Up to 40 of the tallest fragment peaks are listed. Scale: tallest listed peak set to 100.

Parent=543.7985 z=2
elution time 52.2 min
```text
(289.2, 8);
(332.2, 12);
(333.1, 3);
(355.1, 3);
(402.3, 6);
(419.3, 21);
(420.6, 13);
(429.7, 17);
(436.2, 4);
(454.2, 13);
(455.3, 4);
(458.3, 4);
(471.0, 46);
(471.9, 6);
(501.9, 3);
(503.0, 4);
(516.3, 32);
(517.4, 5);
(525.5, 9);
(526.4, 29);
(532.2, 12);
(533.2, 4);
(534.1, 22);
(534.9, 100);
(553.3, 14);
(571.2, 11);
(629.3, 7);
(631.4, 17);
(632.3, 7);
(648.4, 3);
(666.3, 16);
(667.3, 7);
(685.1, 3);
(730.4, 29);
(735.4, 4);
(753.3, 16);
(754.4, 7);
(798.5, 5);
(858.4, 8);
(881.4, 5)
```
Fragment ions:
  289.2 y2
  402.3 y3
  429.7 y7(2+)
  516.3 y4
  517.4 y4 isotope
  534.9 precursor-18(2+)
  553.3 b5-18
  571.2 b5
  629.3 y5
  730.4 y6
  798.5 b7
  858.4 y7
Candidate sequences: {"DLQTLNLNR": "99%"}
Calculated mass: 1085.5829 Da
Protein match: Potassium channel tetramerization domain containing 3 (Kctd3, D3ZNX0)
Position in protein: 671-679
Taxon: Rattus norvegicus
Precursor neutral mass: 1085.582 Da

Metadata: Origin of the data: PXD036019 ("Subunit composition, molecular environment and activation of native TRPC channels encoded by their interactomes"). Species listed for the study: Mus musculus and Rattus norvegicus. Conditions of this sample: material: brain plasma membrane-enriched fraction; extract: solubilised in ComplexioLyte CL-91. Proteolytic enzyme: trypsin. Low-resolution MS/MS; allow 0.5 m/z on fragment masses.